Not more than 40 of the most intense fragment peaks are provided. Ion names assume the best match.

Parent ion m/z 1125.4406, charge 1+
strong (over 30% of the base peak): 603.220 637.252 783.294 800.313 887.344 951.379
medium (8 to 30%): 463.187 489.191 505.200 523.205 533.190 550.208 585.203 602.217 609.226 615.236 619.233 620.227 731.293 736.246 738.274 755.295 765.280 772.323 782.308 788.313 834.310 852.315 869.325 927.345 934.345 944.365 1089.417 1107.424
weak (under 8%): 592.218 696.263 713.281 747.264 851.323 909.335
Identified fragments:
489.19  y4
731.29  y6 +QN
788.31  y7 +G
951.38  y8 +Y
523.21  b5
637.25  b6 +N
800.31  b7 +Y
887.34  b8 +S
944.37  b9 +G
713.28  y6-H2O
934.35  y8-NH3
505.20  b5-H2O
620.23  b6-NH3
782.31  b7-H2O
783.29  b7-NH3
927.35  b9-NH3
772.32  a7
1107.42  p-H2O
463.19  YGQN internal
Best candidate: SSYGQNYSGY 99%
Modifications: none
Error: -6.9 ppm
Explained intensity: 64%
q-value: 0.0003
Protein match: TATA-binding protein-associated factor 2N (TAF15, Q92804)
Species: Homo sapiens
Precursor neutral mass: 1124.433 Da
Stretches of unproven order: none

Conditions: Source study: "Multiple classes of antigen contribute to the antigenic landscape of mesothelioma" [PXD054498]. Sample species: Homo sapiens. Sample details: material: pleural effusion cells; clinical group: epithelioid malignant pleural mesothelioma; extract: HLA class I peptides (W6/32 immunoprecipitation). There was no protease digestion in this experiment. Acquisition was done on Bruker Daltonics timsTOF series.